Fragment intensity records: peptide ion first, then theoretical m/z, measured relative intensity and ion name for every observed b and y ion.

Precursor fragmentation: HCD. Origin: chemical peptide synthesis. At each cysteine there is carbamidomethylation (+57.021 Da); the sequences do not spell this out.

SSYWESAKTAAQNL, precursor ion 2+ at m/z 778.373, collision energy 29
132.102 433 y1
246.145 999 y2
338.135 664 b3
524.214 311 b4
653.257 271 b5
745.420 675 y7
903.489 674 y9
1032.532 697 y10
1040.468 354 b9
1111.505 453 b10
1182.543 428 b11
1218.611 449 y11
1310.601 429 b12

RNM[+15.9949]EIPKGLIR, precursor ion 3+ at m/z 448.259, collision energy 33
175.119 165 y1
209.597 101 b3++
271.151 46 b2
274.118 110 b4++
288.203 39 y2
293.705 29 y5++
330.660 9 b5++
342.232 431 y6++
398.774 27 y7++
401.287 37 y3
418.187 257 b3
458.309 802 y4
471.745 9 b8++
547.229 903 b4
586.404 417 y5
660.313 262 b5
683.456 999 y6
796.540 15 y7

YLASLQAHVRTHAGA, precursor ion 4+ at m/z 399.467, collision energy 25
147.076 66 y2
218.114 52 y3
277.155 206 b2
348.192 51 b3
355.172 22 y4
356.198 25 y7++
387.548 119 y11+++
416.558 141 y12+++
424.728 211 y8++
435.224 51 b4
440.237 139 y13+++
442.735 46 b8++
456.220 17 y5
460.246 526 y9++
477.932 22 y14+++
524.276 519 y10++
548.308 12 b5
580.818 620 y11++
612.321 115 y6
624.334 999 y12++
659.852 363 y13++
711.390 138 y7
848.449 89 y8
919.486 74 y9
1047.544 19 y10

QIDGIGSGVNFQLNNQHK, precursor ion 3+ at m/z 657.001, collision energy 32
147.113 794 y1
242.150 535 b2
284.172 220 y2
621.323 142 y10++
640.316 999 y5
649.834 193 y11++
693.350 179 y12++
721.860 745 y13++
753.400 804 y6
778.402 245 y14++
864.427 684 y16++
881.459 192 y7
1028.527 227 y8
1142.570 539 y9

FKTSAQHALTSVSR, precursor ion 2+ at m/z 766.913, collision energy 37
175.119 258 y1
262.151 103 y2
276.171 304 b2
361.219 42 y3
377.218 145 b3
435.743 214 y8++
448.251 198 y4
535.287 90 b5
535.291 90 y10++
549.299 299 y5
578.807 148 y11++
629.331 177 y12++
662.383 482 y6
693.378 100 y13++
733.420 999 y7
800.405 86 b7
870.479 947 y8
998.538 431 y9
1069.575 305 y10
1156.607 449 y11
1257.655 665 y12

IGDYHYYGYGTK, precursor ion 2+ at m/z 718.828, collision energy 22
147.113 125 y1
171.113 21 b2
248.160 76 y2
286.140 185 b3
305.182 152 y3
449.203 108 b4
468.245 38 y4
494.730 118 y8++
525.267 212 y5
576.261 999 y9++
586.262 432 b5
633.775 389 y10++
645.775 45 b11++
662.286 715 y11++
688.330 337 y6
749.325 342 b6
851.393 596 y7
912.389 142 b7
969.410 52 b8
988.452 407 y8
1132.473 101 b9
1151.516 64 y9
1189.495 57 b10
1290.543 85 b11
1323.564 20 y11

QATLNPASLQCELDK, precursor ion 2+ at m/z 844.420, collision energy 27
147.113 23 y1
200.103 108 b2
262.140 50 y2
301.151 100 b3
375.224 29 y3
414.235 50 b4
504.266 25 y4
528.278 122 b5
580.784 123 y10++
625.330 4 b6
637.806 44 y11++
664.297 76 y5
696.367 13 b7
744.872 13 y13++
780.390 4 y14++
783.400 5 b8
792.356 85 y6
896.484 5 b9
905.440 80 y7
992.472 150 y8
1024.542 5 b10
1063.509 63 y9
1160.562 999 y10
1184.573 4 b11
1274.604 282 y11
1387.689 70 y12
1426.699 4 b13
1488.736 72 y13
1541.726 5 b14
1559.773 5 y14

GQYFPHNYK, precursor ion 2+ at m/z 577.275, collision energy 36
147.113 150 y1
186.087 999 b2
310.176 81 y2
329.669 89 y5++
349.151 391 b3
424.219 442 y3
561.278 364 y4
658.331 862 y5
805.399 133 y6
968.462 78 y7

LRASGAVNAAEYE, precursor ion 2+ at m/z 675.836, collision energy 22
148.060 383 y1
270.192 40 b2
311.124 999 y2
385.219 20 b8++
420.738 186 b9++
428.262 81 b4
440.166 120 y3
456.257 179 b10++
511.203 149 y4
520.778 601 b11++
556.320 98 b6
582.241 30 y5
602.309 520 b12++
655.389 217 b7
696.284 80 y6
769.432 71 b8
795.352 34 y7
840.469 285 b9
911.506 343 b10
1040.548 932 b11
1203.612 116 b12